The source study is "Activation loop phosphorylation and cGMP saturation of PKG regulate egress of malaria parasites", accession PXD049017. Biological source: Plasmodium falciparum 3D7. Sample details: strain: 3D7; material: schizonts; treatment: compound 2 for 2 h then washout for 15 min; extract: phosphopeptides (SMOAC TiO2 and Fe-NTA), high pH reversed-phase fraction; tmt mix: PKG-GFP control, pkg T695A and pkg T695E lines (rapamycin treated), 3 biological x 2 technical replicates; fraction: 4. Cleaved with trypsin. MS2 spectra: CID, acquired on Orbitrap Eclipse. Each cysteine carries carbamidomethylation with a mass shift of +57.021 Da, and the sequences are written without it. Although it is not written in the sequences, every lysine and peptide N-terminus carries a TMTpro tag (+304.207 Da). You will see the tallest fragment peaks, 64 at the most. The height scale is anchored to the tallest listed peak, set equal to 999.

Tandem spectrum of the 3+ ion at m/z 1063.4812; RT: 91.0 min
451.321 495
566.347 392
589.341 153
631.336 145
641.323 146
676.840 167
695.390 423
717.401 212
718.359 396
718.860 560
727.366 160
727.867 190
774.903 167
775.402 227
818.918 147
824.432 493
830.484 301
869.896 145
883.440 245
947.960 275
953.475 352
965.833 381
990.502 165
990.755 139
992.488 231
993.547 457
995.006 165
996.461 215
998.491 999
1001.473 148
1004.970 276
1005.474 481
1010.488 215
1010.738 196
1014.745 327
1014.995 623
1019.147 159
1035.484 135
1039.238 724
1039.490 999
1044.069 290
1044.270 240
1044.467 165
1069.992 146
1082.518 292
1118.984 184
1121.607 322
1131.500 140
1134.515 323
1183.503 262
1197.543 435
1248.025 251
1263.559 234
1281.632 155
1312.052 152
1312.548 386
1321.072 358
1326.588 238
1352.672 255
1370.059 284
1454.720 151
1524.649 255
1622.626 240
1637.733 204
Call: HFQLYQCATLS[Phospho]EEDEEEEDK - 75%; HFQLYQCAT[Phospho]LSEEDEEEEDK - 20%
The fragments leave the site open.
Organism: Plasmodium falciparum; Observed mass: 3187.422 Da
Identified fragments for the leading candidate:
y1: 451.321
y2: 566.347
b2: 589.341
b7^2+: 641.323
b8^2+: 676.840
y3: 695.390
b3: 717.401
b9-18^2+: 718.359
b9-18^2+ iso1: 718.860
b9^2+: 727.366
b9^2+ iso1: 727.867
b10-18^2+: 774.903
b10-18^2+ iso1: 775.402
y4: 824.432
b4: 830.484
y12-98^2+: 869.896
y5: 953.475
b5: 993.547
b14-98^2+: 1004.970
b14-98^2+ iso1: 1005.474
y6: 1082.518
b6: 1121.607
y7: 1197.543
b7: 1281.632
b18^2+: 1312.052
b18^2+ iso1: 1312.548
y8: 1326.588
b8: 1352.672
y10-98: 1524.649
y10: 1622.626
y11-98: 1637.733